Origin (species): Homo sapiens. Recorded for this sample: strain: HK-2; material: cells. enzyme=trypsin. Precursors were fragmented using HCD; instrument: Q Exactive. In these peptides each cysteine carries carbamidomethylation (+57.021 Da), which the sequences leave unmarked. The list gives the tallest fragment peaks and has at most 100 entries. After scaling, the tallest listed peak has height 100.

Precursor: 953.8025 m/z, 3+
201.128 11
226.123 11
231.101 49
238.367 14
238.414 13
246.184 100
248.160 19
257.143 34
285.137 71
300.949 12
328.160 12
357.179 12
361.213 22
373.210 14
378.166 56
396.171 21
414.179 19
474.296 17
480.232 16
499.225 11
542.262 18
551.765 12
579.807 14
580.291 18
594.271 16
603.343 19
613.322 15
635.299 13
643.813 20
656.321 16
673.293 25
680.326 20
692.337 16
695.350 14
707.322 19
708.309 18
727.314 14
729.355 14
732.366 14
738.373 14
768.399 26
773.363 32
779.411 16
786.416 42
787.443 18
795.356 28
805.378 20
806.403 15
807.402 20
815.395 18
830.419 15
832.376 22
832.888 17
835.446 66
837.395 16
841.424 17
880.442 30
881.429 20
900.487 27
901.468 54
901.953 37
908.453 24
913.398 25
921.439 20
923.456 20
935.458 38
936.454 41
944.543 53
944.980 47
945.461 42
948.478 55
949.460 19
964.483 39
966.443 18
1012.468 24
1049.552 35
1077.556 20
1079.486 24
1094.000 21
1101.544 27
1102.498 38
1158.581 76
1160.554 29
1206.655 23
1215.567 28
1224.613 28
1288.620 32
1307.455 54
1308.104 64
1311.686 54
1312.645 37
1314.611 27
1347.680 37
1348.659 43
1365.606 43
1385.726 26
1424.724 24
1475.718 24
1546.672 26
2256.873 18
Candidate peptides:
- HFEQMKDDAIVCNIGHFDVEIDVK: high, 99%
Elemental formula: C125H191N33O40S2
Calculated mass: 2858.3368 Da
Mass error: +17.1 ppm
Backbone bonds with an ion: 14 of 23
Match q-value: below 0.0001
Protein match: Adenosylhomocysteinase (AHCY, P23526)
Protein positions: 286-309
Measured neutral mass: 2858.386 Da
Peak identities: {"y2": 246.184, "y10": 1158.581, "b2": 285.137, "y8": 964.483, "a2": 257.143, "y13++": 773.363, "b10": 1215.567, "b11": 1314.611, "y9": 1101.544, "y12": 1385.726, "b5": 673.293, "b18++": 1079.486, "y3": 361.213, "b3-H2O": 396.171, "y5": 603.343, "b3": 414.179, "y4": 474.296, "y10++": 579.807}